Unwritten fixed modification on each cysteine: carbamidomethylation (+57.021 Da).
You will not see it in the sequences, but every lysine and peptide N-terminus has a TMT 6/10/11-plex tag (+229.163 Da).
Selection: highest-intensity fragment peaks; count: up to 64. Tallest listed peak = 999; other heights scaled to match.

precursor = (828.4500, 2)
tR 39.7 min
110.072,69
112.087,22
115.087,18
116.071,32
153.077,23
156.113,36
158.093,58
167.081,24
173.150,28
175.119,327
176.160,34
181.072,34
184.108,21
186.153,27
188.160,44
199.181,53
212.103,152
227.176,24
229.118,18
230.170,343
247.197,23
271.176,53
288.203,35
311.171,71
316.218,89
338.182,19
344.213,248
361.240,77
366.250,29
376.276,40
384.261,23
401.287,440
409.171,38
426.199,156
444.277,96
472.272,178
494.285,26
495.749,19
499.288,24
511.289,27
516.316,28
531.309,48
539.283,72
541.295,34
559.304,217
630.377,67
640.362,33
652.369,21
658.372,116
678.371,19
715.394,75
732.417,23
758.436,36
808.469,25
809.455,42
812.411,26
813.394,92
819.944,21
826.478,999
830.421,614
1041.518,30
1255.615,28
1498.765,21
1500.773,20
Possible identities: {"NQSVGDPNVDLIR": "very strong, 99%"}
Precursor error: +0.8 ppm | Matched intensity: 86% | Cleavages seen: 11 of 12 | From protein: Lysosome membrane protein 2 (Scarb2, O35114) | Protein's organism: Mus musculus | Order taken from the database: P7-N8
Labelled peaks:
- 112.09: R-17 immonium
- 158.09: y1-17
- 175.12: y1
- 184.11: int PN-28
- 199.18: int LI-28
- 212.10: int PN
- 227.18: int LI
- 229.12: int DL
- 230.17: cleaved tag
- 271.18: y2-17
- 288.20: y2
- 311.17: int PNV
- 316.22: a1
- 344.21: b1
- 384.26: y3-17
- 401.29: y3
- 426.20: int DPNV
- 444.28: a2
- 472.27: b2
- 499.29: y4-17
- 516.32: y4
- 531.31: a3
- 539.28: int PNVDL
- 541.30: b3-18
- 559.30: b3
- 630.38: a4
- 640.36: b4-18
- 652.37: int PNVDLI
- 658.37: b4
- 715.39: b5
- 808.47: y7-18
- 809.46: y7-17
- 812.41: b6-18
- 813.39: b6-17
- 819.94: precursor-17(2+)
- 826.48: y7
- 830.42: b6
- 1041.52: b8
- 1255.62: b10

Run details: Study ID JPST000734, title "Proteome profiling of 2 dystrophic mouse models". Sample species: Mus musculus. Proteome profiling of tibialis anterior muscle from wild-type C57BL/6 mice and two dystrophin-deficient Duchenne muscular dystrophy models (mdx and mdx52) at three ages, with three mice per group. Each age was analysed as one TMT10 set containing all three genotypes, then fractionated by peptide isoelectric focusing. Conditions of this sample: strain: C57BL/6 background; material: tibialis anterior muscle; health: mixed: healthy and Duchenne muscular dystrophy models; time: 80 weeks of age; multiplexed genotypes: wild type, mdx, mdx52 (3 mice each); fraction: IEF fraction 24. Proteins were subjected to digestion with trypsin. Precursors were fragmented using HCD; instrument: Q Exactive.